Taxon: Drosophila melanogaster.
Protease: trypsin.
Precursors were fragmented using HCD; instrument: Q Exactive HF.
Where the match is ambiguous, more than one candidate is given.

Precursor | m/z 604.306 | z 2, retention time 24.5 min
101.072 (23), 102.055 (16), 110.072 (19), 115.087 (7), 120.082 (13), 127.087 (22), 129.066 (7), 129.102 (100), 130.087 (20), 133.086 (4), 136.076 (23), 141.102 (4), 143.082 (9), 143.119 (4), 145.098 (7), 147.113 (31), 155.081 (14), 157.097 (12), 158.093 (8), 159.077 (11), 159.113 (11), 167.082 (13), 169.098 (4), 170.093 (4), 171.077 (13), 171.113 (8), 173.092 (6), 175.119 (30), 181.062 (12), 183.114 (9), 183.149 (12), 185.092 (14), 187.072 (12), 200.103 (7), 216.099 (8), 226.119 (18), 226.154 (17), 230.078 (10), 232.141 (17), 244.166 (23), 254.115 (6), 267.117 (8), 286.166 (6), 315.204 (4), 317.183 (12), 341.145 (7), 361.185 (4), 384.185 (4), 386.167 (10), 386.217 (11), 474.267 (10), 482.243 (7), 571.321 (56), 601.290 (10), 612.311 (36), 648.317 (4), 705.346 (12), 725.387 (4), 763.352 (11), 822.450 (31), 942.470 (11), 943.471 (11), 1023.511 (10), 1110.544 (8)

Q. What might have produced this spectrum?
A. PSSNPIPEPNR
Probability correct: 0.99

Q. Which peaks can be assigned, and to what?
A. 102.06 -> immonium E; 157.10 -> a2; 158.09 -> y1-NH3; 167.08 -> b2-H2O; 175.12 -> y1; 185.09 -> b2; 254.12 -> b3-H2O; 341.15 -> EPN internal; 386.17 -> b4; 386.22 -> y3; 612.31 -> y5; 725.39 -> y6; 822.45 -> y7; 1023.51 -> y9; 1110.54 -> y10

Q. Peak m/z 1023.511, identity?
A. Identity of m/z 1023.511: y9 - the last 9 residues (SNPIPEPNR), charge 1+.